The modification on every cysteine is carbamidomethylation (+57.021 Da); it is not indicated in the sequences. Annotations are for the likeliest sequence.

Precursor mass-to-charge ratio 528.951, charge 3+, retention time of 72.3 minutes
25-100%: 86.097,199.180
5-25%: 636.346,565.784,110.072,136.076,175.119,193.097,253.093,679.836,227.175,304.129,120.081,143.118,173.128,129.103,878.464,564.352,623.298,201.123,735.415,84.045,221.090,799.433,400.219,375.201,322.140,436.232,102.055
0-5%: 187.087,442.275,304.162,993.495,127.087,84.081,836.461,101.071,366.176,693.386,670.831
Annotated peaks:
mz,ion
84.045,Imm-E-18
86.097,Imm-L/I
101.071,Imm-Q
102.055,Imm-E
110.072,Imm-H
136.076,Imm-Y
175.119,y1
199.180,a2
227.175,b2
253.093,int(DH)
366.176,int(IDH)
564.352,y4
565.784,y9^2
623.298,y10^2
670.831,y11-18^2
679.836,y11^2
693.386,y5
878.464,y7
993.495,y8
Top hit: LIIDHDGQEYLLR, almost certain
Modified residues: none
Formula: C71H113N19O22
Theoretical neutral mass: 1583.8308 Da
Matched intensity: 66%
Backbone bonds with an ion: 8 of 12
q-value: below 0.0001
From protein: Uncharacterized protein YdiE (ydiE, P0ACY0)
Organism: Escherichia coli

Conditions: Origin (species): Escherichia coli. Sample conditions: strain: K-12; material: cell pellet; medium: M9 minimal medium with glucose. The digesting enzyme was trypsin. The mass spectrometer used was Q Exactive Plus, with HCD as the fragmentation method.